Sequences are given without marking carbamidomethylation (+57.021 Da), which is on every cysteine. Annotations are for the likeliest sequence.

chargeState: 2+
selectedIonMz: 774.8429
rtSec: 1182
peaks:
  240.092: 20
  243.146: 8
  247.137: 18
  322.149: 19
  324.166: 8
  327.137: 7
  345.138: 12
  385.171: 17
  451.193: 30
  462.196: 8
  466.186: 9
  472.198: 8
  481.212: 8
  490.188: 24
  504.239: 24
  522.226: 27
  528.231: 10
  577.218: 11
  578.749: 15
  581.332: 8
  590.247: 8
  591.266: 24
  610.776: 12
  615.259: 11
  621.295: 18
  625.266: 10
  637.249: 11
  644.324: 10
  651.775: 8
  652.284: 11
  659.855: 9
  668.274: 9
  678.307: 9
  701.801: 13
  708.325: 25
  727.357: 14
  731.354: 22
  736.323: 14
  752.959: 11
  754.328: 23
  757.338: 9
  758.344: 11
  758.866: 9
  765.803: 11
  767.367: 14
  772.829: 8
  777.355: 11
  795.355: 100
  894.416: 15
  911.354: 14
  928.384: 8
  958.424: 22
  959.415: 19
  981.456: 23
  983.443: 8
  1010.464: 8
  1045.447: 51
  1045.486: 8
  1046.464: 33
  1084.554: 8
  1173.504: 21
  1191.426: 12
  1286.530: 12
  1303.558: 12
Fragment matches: [(322.15, "y2"), (451.19, "y3"), (522.23, "y4"), (621.30, "y5"), (708.33, "y6"), (795.36, "y7"), (958.42, "y8"), (1045.45, "y9"), (1173.50, "y10"), (651.78, "y11++"), (247.14, "b2"), (504.24, "b4"), (591.27, "b5"), (754.33, "b6"), (928.38, "b8"), (644.32, "y6-CH4SO"), (731.35, "y7-CH4SO"), (894.42, "y8-CH4SO"), (981.46, "y9-CH4SO"), (578.75, "y10-NH3++"), (736.32, "b6-H2O"), (345.14, "internal EQS"), (466.19, "internal QSYS")]
Assignment: FVEQSYSSVAEM[Oxidation]R (prob. 99%)
Modifications: oxidation on M12; Elemental formula: C66H101N17O24S; Theoretical neutral mass: 1547.6926 Da; Mass error: -13.8 ppm; Order not fixed by the main ion series: F1-V2, M12-R13

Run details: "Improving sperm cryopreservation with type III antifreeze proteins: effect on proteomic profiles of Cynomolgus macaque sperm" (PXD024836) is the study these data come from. The sample: organism: Macaca fascicularis; material: sperm. Protein digestion was performed with trypsin. Tandem mass spectra were obtained on timsTOF Pro.